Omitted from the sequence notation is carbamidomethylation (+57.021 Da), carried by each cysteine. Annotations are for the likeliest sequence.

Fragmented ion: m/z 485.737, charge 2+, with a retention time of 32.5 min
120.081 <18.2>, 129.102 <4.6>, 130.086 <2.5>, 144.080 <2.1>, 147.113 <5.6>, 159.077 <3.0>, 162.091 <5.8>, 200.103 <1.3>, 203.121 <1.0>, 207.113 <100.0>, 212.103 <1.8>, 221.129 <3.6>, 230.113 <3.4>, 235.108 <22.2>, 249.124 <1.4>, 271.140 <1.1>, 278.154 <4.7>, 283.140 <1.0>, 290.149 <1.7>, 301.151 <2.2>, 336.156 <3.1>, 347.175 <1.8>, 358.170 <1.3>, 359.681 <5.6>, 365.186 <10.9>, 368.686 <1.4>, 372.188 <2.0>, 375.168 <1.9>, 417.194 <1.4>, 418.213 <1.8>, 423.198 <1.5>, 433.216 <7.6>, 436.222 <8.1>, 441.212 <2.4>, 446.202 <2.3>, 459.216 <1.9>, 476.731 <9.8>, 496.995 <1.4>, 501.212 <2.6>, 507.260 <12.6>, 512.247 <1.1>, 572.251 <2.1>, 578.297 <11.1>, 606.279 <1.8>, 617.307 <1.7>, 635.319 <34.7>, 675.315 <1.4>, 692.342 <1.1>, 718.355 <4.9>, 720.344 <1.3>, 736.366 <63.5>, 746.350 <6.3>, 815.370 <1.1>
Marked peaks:
  147.11 y1 +K
  278.15 y2 +M
  365.19 y3 +S
  436.22 y4 +A
  507.26 y5 +A
  578.30 y6 +A
  635.32 y7 +G
  736.37 y8 +T
  368.69 y8^2
  235.11 b2 +SF
  336.16 b3 +T
  129.10 y1-H2O
  130.09 y1-NH3
  347.18 y3-H2O
  418.21 y4-H2O
  617.31 y7-H2O
  718.36 y8-H2O
  359.68 y8-H2O^2
  433.22 y9-H2O^2
  375.17 b4-H2O
  446.20 b5-H2O
  675.32 b8-H2O
  207.11 a2
  476.73 p-H2O^2
  159.08 int. TG
  200.10 int. GAA
  212.10 int. TGA-H2O
  221.13 int. FT-CO
  230.11 int. TGA
  249.12 int. FT
  271.14 int. GAAA
  301.15 int. TGAA
  120.08 F immonium
Proposed peptide: SFTGAAASMK - secure, 99%
Mods: none; Chemical formula: C41H67N11O14S; Monoisotopic mass: 969.4590 Da; Explained intensity: 90%; Source protein: PR domain zinc finger protein 1 (PRDM1, O75626); Position in protein: 497-506; Residues the ladder does not order: S1-F2

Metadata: The sample material stems from Homo sapiens. Fragmentation was done with HCD.